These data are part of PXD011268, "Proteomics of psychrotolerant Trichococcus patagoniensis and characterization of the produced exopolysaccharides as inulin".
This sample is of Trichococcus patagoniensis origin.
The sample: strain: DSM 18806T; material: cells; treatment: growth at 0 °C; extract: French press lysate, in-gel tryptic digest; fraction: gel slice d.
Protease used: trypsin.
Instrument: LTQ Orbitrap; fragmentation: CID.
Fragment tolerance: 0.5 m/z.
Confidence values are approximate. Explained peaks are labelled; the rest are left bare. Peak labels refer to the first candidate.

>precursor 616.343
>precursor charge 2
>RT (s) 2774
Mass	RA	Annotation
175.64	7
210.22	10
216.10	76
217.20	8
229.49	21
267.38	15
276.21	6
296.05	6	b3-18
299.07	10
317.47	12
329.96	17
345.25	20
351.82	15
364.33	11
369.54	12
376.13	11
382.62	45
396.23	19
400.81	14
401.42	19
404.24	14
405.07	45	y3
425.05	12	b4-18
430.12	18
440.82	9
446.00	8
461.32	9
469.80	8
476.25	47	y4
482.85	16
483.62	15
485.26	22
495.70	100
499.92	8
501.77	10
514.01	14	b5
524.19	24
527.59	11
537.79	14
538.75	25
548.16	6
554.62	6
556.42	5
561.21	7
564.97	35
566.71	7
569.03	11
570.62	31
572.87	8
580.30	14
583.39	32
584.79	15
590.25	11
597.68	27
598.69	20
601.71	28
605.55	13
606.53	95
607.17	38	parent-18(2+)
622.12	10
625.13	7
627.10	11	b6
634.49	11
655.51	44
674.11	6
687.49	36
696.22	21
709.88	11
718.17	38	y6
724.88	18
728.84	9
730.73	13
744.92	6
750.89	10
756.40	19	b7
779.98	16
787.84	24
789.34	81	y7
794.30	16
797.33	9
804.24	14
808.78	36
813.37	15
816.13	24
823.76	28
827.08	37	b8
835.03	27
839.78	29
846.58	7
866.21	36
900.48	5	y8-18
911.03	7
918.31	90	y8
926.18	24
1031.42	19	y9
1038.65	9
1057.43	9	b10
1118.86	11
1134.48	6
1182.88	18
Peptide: LSIEALEAVMR - 0.99
Modified residues: none
Calculated monoisotopic mass: 1230.6642 Da
Matched intensity: 23%
Bonds covered: 8 of 10
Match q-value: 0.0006
Protein match: Ribosomal protein L11 methyltransferase (prmA, A0A2T5IKE9)
Residues: 164-174
Measured neutral mass: 1230.671 Da
Order not fixed by the main ion series: L1-S2, V9-M10